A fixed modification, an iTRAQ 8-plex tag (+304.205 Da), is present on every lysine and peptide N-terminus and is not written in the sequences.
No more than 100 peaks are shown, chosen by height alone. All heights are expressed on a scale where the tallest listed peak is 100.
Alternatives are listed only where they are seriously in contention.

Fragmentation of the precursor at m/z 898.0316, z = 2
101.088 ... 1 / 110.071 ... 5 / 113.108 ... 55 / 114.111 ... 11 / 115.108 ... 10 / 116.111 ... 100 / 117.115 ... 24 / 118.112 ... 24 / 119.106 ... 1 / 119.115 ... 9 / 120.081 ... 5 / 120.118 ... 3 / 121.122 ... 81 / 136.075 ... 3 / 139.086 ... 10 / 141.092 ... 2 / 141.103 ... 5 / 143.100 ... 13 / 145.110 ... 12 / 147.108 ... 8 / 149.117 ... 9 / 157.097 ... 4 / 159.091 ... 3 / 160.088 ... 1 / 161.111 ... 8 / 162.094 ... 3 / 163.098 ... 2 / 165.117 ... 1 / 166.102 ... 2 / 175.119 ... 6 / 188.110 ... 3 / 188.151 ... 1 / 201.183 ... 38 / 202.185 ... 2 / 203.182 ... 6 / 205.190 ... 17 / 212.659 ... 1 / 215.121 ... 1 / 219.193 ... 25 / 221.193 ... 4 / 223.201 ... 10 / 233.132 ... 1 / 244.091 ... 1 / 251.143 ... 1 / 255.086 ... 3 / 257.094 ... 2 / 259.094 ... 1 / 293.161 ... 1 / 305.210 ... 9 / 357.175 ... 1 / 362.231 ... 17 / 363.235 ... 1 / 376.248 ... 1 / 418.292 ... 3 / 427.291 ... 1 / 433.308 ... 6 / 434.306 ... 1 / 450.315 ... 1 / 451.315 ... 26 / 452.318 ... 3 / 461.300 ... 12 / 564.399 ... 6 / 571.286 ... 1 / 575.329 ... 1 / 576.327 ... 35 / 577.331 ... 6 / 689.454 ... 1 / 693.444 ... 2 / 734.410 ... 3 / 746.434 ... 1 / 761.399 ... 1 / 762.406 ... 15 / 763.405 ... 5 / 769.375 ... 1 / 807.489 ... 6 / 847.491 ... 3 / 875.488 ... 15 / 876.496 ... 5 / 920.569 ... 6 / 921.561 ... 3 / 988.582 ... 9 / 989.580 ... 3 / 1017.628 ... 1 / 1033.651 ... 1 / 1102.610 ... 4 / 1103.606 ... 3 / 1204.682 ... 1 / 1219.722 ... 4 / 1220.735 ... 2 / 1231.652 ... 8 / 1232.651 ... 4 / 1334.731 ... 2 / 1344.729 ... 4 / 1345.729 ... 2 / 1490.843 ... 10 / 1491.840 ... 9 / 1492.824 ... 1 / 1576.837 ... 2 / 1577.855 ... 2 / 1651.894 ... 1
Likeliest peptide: GVDWILNEIK (0.99)
Modifications: only the fixed ones
Chemical formula: C69[13C]14H135N19[15N]2O22
Monoisotopic mass: 1794.0501 Da
Error: -0.8 ppm
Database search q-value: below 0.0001
Protein: NADH dehydrogenase [ubiquinone] flavoprotein 1, mitochondrial (NDUFV1, A0A3Q1G279)
Residues: 128-137
Protein's organism: Acanthochromis polyacanthus
Measured neutral mass: 1794.049 Da
Fragment ions: y1 (451.315) | y2 (564.399) | y3 (693.444) | y4 (807.489) | y5 (920.569) | y6 (1033.651) | y7 (1219.722) | b1 (362.231) | b2 (461.300) | b3 (576.327) | b4 (762.406) | b5 (875.488) | b6 (988.582) | b7 (1102.610) | b8 (1231.652) | b9 (1344.729) | a2 (433.308) | a4 (734.410) | a5 (847.491) | int NE (244.091) | int LNE (357.175) | Imm-W (159.091) | whole tag (305.210) | reporter (113.108) | reporter (114.111) | reporter (115.108) | reporter (116.111) | reporter (117.115) | reporter (118.112) | reporter (119.106) | reporter (119.115) | reporter (120.118) | reporter (121.122) | b1 isotope (363.235) | y1 isotope (452.318) | b3 isotope (577.331) | b4 isotope (763.405) | b5 isotope (876.496) | b6 isotope (989.580) | b7 isotope (1103.606) | y7 isotope (1220.735) | b8 isotope (1232.651) | b9 isotope (1345.729)

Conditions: Source organism: Acanthochromis polyacanthus. Experimental condition: material: whole brain; time: juvenile, 5 weeks old; extract: protein, tryptic peptides, SCX fractionated; mixed channels: control and elevated CO2 (short-term, long-term, inter-generational) for sensitive and tolerant parental phenotypes. Digestion: trypsin. Note that the instrument was Q Exactive HF.